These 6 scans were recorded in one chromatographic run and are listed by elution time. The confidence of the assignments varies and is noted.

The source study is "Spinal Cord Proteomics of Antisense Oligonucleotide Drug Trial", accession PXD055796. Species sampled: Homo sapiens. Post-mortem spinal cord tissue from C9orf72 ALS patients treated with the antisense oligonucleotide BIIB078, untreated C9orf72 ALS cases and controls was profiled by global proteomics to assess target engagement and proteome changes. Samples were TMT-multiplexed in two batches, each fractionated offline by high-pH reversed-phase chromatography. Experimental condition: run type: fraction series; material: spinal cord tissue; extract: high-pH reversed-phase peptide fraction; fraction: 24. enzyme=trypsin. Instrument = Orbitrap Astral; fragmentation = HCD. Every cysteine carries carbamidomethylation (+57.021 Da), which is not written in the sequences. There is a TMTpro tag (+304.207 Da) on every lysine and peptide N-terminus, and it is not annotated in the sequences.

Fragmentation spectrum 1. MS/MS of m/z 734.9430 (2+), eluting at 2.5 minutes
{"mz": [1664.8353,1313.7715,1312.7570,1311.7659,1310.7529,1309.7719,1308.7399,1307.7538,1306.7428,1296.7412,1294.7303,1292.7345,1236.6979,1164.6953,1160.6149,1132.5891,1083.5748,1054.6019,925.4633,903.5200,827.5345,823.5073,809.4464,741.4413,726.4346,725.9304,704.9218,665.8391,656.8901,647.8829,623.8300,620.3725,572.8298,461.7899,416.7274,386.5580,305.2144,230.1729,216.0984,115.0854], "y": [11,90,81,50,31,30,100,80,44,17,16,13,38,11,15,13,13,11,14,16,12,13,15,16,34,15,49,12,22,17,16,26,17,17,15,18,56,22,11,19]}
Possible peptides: none found
Precursor neutral mass: 1467.871 Da

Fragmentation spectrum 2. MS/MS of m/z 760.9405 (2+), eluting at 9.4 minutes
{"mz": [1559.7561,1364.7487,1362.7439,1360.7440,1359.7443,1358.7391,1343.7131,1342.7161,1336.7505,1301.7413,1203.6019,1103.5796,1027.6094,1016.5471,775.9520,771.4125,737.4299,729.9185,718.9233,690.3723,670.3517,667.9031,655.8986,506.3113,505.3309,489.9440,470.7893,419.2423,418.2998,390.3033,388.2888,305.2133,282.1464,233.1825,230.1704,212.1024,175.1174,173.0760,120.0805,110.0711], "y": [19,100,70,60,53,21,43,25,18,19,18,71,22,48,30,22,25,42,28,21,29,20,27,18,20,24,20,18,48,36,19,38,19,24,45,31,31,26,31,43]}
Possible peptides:
* LSPPAGLFTSAR (confidence 60%)
Precursor neutral mass: 1519.866 Da
Matched peaks:
- y1, 175.1174
- y10, 1016.5471
- y11, 1103.5796
- b1, 418.2998
- b2, 505.3309
- a1, 390.3033
- imm. F, 120.0805
- tag ion, 305.2133

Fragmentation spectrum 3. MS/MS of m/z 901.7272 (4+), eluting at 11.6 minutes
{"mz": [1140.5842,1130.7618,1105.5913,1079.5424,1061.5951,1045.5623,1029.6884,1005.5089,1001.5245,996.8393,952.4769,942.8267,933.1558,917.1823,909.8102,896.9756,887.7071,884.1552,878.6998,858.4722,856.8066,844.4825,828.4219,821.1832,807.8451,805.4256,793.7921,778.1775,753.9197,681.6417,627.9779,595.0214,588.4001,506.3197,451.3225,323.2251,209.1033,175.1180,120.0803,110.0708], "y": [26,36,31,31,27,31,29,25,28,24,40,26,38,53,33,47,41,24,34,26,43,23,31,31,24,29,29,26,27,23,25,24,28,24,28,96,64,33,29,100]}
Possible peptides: no confident match
Precursor neutral mass: 3602.880 Da

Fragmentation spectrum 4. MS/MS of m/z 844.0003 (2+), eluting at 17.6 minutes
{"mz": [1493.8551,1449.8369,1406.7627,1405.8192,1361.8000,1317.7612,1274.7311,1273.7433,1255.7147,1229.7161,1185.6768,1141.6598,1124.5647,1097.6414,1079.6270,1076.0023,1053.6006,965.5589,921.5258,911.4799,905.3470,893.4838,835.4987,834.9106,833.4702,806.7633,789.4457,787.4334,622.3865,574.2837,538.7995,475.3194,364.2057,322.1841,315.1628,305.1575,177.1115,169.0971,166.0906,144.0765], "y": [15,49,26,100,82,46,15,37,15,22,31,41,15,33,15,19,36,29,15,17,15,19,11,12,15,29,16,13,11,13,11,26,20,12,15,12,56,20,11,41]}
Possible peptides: no peptide assigned
Precursor neutral mass: 1685.986 Da

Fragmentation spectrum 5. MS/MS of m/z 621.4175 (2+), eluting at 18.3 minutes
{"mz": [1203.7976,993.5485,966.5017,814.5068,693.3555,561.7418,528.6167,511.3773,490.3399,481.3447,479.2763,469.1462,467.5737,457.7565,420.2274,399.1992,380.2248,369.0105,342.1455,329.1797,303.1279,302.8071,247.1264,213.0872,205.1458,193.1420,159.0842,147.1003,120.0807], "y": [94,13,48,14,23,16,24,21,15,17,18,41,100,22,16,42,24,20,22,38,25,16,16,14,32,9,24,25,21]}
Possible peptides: unknown
Precursor neutral mass: 1240.820 Da

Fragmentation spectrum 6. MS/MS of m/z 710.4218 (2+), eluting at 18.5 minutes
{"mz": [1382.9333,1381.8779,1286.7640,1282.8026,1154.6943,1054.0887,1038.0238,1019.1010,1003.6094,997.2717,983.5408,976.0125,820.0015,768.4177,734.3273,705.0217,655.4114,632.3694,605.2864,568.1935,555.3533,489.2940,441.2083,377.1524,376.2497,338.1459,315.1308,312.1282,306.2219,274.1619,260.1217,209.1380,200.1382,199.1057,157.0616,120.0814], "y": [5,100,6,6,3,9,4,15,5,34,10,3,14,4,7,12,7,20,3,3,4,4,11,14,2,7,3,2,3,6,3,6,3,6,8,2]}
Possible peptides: unassigned
Precursor neutral mass: 1418.829 Da